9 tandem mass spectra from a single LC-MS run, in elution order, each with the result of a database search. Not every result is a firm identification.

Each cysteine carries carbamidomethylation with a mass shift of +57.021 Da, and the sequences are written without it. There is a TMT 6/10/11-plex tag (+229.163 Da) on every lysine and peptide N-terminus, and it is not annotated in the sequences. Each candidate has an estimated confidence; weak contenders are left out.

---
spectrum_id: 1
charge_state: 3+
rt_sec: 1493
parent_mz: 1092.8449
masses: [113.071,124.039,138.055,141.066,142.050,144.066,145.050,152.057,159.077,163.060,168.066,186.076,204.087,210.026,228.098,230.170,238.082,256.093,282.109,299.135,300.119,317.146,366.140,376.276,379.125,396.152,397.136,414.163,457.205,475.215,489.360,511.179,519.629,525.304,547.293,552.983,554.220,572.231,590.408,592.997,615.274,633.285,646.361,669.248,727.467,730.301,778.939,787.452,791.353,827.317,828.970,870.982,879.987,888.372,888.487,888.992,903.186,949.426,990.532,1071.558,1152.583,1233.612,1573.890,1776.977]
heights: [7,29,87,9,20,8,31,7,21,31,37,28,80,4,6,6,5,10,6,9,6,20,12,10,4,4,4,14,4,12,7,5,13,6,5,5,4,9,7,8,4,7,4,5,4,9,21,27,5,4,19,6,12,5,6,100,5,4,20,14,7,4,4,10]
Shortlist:
1. STEVSNHTLK plus an N-glycan near 1703 Da; its composition is open - 90%
Identified fragments:
- Y1++, 888.992
- ox HexNAc fragment, 138.055
- ox HexNAc, 204.087
- ox HexNAc-2H2O, 168.066
- ox HexNAc-H2O, 186.076
- Y0++, 787.452
- Y2++, 990.532
- Y3++, 1071.558
- ox HexHexNAc, 366.140
- Y1, 1776.977
- y1, 376.276
- ox HexNAc fragment, 144.066
- Y1+++, 592.997
- y3, 590.408
- Y4++, 1152.583
- y2, 489.360
- Y0+++, 525.304
- cleaved tag, 230.170
- b3, 547.293
- Y0, 1573.890
- b4, 646.361
- Y5++, 1233.612
- y4, 727.467

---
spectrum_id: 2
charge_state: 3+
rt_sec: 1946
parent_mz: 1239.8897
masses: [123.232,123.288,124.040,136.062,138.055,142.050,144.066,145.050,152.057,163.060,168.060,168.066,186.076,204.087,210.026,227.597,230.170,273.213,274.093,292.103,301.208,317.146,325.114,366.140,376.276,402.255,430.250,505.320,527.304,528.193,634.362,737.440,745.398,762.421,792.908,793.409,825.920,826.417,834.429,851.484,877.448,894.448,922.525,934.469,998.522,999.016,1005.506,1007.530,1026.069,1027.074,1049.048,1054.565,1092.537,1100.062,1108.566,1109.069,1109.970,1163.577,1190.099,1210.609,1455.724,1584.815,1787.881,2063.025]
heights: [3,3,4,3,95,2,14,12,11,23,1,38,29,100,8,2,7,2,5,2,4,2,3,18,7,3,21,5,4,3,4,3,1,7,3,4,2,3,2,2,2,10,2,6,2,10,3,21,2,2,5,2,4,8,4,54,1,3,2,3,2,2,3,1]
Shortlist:
1. AEPPLNASAGDQEEK plus an N-glycan near 1703 Da; its composition is open, taking the precursor as the M+1 isotope peak - 90%
Identified fragments:
- ox HexNAc, 204.087
- ox HexNAc fragment, 138.055
- Y1++, 1109.069
- ox HexNAc-2H2O, 168.066
- ox HexNAc-H2O, 186.076
- Y0++, 1007.530
- b2, 430.250
- ox HexHexNAc, 366.140
- ox HexNAc fragment, 144.066
- y4, 762.421
- y1, 376.276
- cleaved tag, 230.170
- y6, 934.469
- y2, 505.320
- y8, 1092.537
- b1, 301.208
- b3, 527.304
- y13++ isotope, 793.409
- y3, 634.362
- y7, 1005.506
- y13++, 792.908
- b5, 737.440
- Y2++, 1210.609
- a2, 402.255
- y9, 1163.577
- ox Hex2HexNAc, 528.193
- y5, 877.448
- b7, 922.525
- y13, 1584.815
- b6, 851.484
- a1, 273.213
- y4-NH3, 745.398

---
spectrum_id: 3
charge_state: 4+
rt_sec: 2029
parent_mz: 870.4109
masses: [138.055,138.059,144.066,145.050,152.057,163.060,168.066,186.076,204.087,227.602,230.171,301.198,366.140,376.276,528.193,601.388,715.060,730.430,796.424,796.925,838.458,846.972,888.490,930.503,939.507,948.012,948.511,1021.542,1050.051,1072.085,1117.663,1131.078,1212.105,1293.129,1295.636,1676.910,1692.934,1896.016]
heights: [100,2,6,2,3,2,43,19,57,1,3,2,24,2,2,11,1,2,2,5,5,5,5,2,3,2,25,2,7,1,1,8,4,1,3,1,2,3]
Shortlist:
1. FANNTSVEPQK with an N-glycan of about 1785 Da, composition not settled, taking the precursor as the M+1 isotope peak - 90%
Identified fragments:
- ox HexNAc fragment, 138.055
- ox HexNAc, 204.087
- ox HexNAc-2H2O, 168.066
- Y1++, 948.511
- ox HexHexNAc, 366.140
- ox HexNAc-H2O, 186.076
- y3, 601.388
- Y3++, 1131.078
- Y2++, 1050.051
- ox HexNAc fragment, 144.066
- Y0++, 846.972
- Y4++, 1212.105
- Y1, 1896.016
- cleaved tag, 230.171
- y4, 730.430
- y1, 376.276
- ox Hex2HexNAc, 528.193
- y3++, 301.198
- Y0, 1692.934
- Y5++, 1293.129

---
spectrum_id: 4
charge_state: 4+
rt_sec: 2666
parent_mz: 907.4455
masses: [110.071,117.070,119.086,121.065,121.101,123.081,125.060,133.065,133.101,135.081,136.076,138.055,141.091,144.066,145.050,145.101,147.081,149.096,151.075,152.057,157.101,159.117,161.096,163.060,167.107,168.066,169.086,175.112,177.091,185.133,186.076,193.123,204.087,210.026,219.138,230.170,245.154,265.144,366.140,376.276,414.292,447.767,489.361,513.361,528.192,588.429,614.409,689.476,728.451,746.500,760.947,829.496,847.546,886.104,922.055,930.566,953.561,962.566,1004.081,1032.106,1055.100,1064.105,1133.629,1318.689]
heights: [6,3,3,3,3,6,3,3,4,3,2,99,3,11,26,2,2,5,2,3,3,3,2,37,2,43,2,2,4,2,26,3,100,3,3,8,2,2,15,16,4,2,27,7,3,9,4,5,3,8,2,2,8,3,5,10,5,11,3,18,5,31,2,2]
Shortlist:
1. LAVTNTTM(ox)TGTVLK, glycosylated (about 1703 Da of glycan, composition uncertain) - 90%
Identified fragments:
- ox HexNAc, 204.087
- ox HexNAc fragment, 138.055
- ox HexNAc-2H2O, 168.066
- Y1++, 1064.105
- y2, 489.361
- ox HexNAc-H2O, 186.076
- y1, 376.276
- ox HexHexNAc, 366.140
- Y0++, 962.566
- ox HexNAc fragment, 144.066
- y3, 588.429
- y5, 746.500
- y6, 847.546
- cleaved tag, 230.170
- b3, 513.361
- y4, 689.476
- b2, 414.292
- b4, 614.409
- b5, 728.451
- ox Hex2HexNAc, 528.192
- b6, 829.496
- b11-H2O, 1318.689

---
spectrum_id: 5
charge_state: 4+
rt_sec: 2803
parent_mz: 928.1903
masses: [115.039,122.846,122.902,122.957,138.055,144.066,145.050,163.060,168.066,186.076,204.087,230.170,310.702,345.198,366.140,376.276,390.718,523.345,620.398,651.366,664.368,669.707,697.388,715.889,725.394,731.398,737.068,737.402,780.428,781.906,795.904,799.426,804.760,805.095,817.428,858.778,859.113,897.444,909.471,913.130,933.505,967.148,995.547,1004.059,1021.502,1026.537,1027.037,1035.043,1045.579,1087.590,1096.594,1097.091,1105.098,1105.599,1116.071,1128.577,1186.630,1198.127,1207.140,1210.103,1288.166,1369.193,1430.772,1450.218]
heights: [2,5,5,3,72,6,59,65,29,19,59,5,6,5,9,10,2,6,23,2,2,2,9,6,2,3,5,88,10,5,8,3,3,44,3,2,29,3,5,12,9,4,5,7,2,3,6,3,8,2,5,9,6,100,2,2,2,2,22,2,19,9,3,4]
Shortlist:
1. DIGRNVTIECPFK plus an N-glycan near 1703 Da; its composition is open - 90%
Identified fragments:
- y7-H2O, 1105.599
- Y1+++, 737.402
- ox HexNAc fragment, 138.055
- ox HexNAc, 204.087
- Y2+++, 805.095
- ox HexNAc-2H2O, 168.066
- Y3+++, 859.113
- y3, 620.398
- Y2++, 1207.140
- Y3++, 1288.166
- ox HexNAc-H2O, 186.076
- Y4+++, 913.130
- y4, 780.428
- y1, 376.276
- ox HexHexNAc, 366.140
- Y4++, 1369.193
- Y0++, 1004.059
- y2, 523.345
- y3++, 310.702
- ox HexNAc fragment, 144.066
- cleaved tag, 230.170
- b1, 345.198
- y5, 909.471
- Y5++, 1450.218
- Y5+++, 967.148
- Y0+++, 669.707
- y4++, 390.718

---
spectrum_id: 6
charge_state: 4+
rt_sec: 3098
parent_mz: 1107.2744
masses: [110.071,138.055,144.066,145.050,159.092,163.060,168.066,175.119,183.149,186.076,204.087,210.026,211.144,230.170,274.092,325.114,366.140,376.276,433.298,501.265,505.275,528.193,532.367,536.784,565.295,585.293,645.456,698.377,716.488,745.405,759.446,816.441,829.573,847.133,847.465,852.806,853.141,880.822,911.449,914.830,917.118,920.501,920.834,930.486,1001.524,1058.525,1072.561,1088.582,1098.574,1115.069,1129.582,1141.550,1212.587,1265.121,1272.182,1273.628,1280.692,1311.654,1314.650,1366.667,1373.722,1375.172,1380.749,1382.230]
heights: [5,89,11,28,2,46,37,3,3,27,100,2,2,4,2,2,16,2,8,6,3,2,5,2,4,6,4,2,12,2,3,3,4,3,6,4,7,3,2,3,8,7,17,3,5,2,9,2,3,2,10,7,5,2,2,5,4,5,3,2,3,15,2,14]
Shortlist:
1. VTNSNANAAGPLIVAGYNVSGSVR carrying about 1865 Da of N-glycan of unsettled composition, taking the precursor as the M+1 isotope peak - 90%
Identified fragments:
- ox HexNAc, 204.087
- ox HexNAc fragment, 138.055
- ox HexNAc-2H2O, 168.066
- ox HexNAc-H2O, 186.076
- ox HexHexNAc, 366.140
- Y1++, 1382.230
- ox HexNAc fragment, 144.066
- b10, 1129.582
- b9, 1072.561
- b8, 1001.524
- cleaved tag, 230.170
- Y0++, 1280.692
- y5, 505.275
- internal PL-CO, 183.149
- b6, 816.441
- y1, 175.119
- b7, 930.486
- ox Hex2HexNAc, 528.193
- b5, 745.405
- internal PL, 211.144

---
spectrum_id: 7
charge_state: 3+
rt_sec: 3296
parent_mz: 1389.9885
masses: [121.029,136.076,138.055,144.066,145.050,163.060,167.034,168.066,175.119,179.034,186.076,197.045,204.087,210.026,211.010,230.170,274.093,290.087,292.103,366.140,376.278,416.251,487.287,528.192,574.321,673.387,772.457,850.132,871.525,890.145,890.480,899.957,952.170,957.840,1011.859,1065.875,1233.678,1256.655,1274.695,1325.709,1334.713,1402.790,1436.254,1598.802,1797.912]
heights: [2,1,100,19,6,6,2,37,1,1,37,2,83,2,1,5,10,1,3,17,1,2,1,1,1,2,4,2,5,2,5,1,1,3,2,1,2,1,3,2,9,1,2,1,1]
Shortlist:
1. WASVVVPLGKEQNYTCR plus an N-glycan near 1703 Da; its composition is open - 90%
Identified fragments:
- ox HexNAc fragment, 138.055
- ox HexNAc, 204.087
- ox HexNAc-H2O, 186.076
- ox HexNAc-2H2O, 168.066
- ox HexNAc fragment, 144.066
- ox HexHexNAc, 366.140
- Y1++, 1334.713
- cleaved tag, 230.170
- b6, 871.525
- Y1+++ isotope, 890.480
- b5, 772.457
- Y2+++, 957.840
- b4, 673.387
- Y2++, 1436.254
- Y1+++, 890.145
- b1, 416.251
- Y3+++, 1011.859
- ox Hex2HexNAc, 528.192
- b2, 487.287
- y1, 175.119
- b3, 574.321
- Y4+++, 1065.875
- imm Y, 136.076

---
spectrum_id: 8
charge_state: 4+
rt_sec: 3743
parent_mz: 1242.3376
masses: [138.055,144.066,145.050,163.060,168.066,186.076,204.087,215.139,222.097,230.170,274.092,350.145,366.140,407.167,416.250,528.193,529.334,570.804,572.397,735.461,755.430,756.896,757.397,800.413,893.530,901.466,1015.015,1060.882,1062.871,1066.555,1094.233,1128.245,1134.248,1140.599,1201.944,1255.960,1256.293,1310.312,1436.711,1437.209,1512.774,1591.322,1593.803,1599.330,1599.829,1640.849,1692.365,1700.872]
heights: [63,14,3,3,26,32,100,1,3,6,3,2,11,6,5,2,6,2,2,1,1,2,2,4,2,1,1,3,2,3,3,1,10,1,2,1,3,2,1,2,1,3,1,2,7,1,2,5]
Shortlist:
1. WIPENRDCLVSPPFSYNGTYKPV carrying about 1769 Da of N-glycan of unsettled composition - 90%
Identified fragments:
- ox HexNAc, 204.087
- ox HexNAc fragment, 138.055
- ox HexNAc-H2O, 186.076
- ox HexNAc-2H2O, 168.066
- ox HexNAc fragment, 144.066
- ox HexHexNAc, 366.140
- Y1+++, 1134.248
- b11, 1599.829
- cleaved tag, 230.170
- b2, 529.334
- Y1++, 1700.872
- b1, 416.250
- b11++, 800.413
- Y3+++ isotope, 1256.293
- Y0+++, 1066.555
- y3, 572.397
- Y2+++, 1201.944
- b7++, 570.804
- Y0++, 1599.330
- b10++ isotope, 757.397
- b10++, 756.896
- y6, 893.530
- ox Hex2HexNAc, 528.193
- y4, 735.461
- b10, 1512.774
- y2, 215.139
- b4, 755.430
- Y3+++, 1255.960
- b7, 1140.599

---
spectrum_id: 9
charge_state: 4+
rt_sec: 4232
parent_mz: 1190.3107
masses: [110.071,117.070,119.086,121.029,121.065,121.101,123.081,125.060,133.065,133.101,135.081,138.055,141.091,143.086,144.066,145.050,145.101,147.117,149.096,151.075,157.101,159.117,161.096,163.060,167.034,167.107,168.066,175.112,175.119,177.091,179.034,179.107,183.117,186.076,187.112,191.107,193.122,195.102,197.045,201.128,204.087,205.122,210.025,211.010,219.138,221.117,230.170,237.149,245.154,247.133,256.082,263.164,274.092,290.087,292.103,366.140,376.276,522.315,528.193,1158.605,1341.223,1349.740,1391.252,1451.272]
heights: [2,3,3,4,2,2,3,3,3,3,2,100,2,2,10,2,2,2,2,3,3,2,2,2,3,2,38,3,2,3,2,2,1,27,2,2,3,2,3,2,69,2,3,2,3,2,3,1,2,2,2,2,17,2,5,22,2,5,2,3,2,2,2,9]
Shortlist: unknown

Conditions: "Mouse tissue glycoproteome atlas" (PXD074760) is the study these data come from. The sample material stems from Mus musculus. The sample was digested using trypsin. MS2 spectra: HCD, acquired on Orbitrap Exploris 240.